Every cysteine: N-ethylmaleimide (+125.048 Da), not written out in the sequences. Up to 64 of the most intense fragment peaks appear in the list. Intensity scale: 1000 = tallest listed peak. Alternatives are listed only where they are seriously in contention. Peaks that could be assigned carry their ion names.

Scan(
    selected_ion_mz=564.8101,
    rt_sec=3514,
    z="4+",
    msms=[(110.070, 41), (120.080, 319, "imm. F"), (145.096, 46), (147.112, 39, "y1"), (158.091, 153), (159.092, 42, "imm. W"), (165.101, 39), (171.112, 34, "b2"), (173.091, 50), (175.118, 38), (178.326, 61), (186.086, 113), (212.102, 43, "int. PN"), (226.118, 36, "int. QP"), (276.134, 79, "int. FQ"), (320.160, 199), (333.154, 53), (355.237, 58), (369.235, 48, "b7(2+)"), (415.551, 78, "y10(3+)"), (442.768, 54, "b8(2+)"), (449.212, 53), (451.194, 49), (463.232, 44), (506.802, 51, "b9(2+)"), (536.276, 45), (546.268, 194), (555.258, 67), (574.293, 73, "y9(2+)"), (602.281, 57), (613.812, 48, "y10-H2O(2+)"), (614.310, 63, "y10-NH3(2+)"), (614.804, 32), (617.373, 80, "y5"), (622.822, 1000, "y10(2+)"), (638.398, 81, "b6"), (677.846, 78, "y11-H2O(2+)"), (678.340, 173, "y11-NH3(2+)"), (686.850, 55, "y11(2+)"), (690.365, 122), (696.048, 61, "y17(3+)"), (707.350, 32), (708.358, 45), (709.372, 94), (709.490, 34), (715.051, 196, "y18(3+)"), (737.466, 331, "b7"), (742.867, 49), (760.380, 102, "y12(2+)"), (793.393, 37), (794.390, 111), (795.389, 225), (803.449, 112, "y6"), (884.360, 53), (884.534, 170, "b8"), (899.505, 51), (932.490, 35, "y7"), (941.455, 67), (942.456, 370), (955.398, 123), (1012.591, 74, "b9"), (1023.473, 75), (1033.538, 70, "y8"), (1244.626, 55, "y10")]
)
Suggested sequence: LGLRPTVFQPNTEWSQVRK (confident, 99%)
Mods: none; Error: -2.7 ppm; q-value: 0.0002

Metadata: Species listed for the study: Yarrowia lipolytica and Rhodotorula toruloides. Conditions of this sample: strain: IFO0880; material: cells; method: label-free data-dependent acquisition, Orbitrap Fusion Lumos. The proteins were cleaved with trypsin. Note that fragmentation was by HCD.